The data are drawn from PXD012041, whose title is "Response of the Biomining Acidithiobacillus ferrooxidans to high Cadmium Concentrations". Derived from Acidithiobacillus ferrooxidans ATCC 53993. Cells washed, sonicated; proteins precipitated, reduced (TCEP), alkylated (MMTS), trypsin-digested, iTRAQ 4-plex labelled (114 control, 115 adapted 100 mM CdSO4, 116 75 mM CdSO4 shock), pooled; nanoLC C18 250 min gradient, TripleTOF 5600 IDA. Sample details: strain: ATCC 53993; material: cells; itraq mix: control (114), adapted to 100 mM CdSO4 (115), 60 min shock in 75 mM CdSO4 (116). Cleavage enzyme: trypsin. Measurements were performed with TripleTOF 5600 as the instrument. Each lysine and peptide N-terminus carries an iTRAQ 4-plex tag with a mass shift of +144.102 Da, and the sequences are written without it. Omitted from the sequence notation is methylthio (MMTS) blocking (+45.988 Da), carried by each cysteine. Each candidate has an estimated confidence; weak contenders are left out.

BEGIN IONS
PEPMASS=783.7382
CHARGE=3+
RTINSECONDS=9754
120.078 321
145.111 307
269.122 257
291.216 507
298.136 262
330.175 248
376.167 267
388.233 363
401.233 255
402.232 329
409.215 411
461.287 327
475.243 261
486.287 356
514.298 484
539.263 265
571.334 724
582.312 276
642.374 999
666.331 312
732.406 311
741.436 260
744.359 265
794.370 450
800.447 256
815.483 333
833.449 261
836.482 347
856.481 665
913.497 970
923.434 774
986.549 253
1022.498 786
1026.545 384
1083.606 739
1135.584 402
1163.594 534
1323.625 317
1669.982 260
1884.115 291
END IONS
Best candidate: QAGLGAVDGLGMLVEQGAESFR (confidence 99%)
PTMs: only the fixed ones | Molecular formula: C98[13C]3H165N28[15N]O33S | Monoisotopic mass: 2348.1916 Da | Protein match: Shikimate dehydrogenase (NADP(+)) (aroE, B7J3S8) | Neutral mass: 2348.193 Da | Order taken from the database: Q1-G3, L4-G5, G17-E19, S20-R22
Fragment annotation:
| m/z | ion |
|---|---|
| 120.078 | Imm-F |
| 145.111 | tag ion |
| 401.233 | b3 |
| 409.215 | y3 |
| 571.334 | b5 |
| 642.374 | b6 |
| 666.331 | y6 |
| 741.436 | b7 |
| 794.370 | y7 |
| 856.481 | b8 |
| 913.497 | b9 |
| 923.434 | y8 |
| 1022.498 | y9 |
| 1083.606 | b11 |
| 1135.584 | y10 |
| 1323.625 | y12 |